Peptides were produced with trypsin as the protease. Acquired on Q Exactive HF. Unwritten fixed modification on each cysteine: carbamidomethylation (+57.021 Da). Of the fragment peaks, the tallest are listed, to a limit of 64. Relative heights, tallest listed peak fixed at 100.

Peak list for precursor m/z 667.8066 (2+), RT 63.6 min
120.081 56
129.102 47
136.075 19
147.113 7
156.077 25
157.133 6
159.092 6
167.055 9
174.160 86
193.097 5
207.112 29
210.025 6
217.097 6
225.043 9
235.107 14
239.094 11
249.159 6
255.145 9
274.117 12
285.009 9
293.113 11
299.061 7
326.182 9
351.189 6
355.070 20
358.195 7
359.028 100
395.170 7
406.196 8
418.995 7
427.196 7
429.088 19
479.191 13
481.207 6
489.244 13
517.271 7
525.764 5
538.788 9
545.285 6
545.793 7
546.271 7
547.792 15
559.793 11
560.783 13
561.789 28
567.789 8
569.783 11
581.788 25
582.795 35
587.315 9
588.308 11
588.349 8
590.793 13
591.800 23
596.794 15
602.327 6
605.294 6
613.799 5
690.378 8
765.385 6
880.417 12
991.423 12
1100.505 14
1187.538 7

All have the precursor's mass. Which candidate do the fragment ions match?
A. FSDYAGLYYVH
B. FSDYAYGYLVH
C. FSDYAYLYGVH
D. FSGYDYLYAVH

The answer is D, FSGYDYLYAVH. The number of matched b and y ions is 5 for A, 6 for B, 6 for C and 10 for D.

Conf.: confident, 99%
Fragment ions: 120.081 [imm F] | 136.075 [imm Y] | 156.077 [y(1)] | 207.112 [a(2)] | 217.097 [b(2)-H2O] | 235.107 [b(2)] | 255.145 [y(2)] | 274.117 [b(3)-H2O] | 326.182 [y(3)] | 489.244 [y(4)] | 602.327 [y(5)] | 765.385 [y(6)] | 880.417 [y(7)] | 991.423 [b(8)-H2O] | 1100.505 [y(9)] | 1187.538 [y(10)]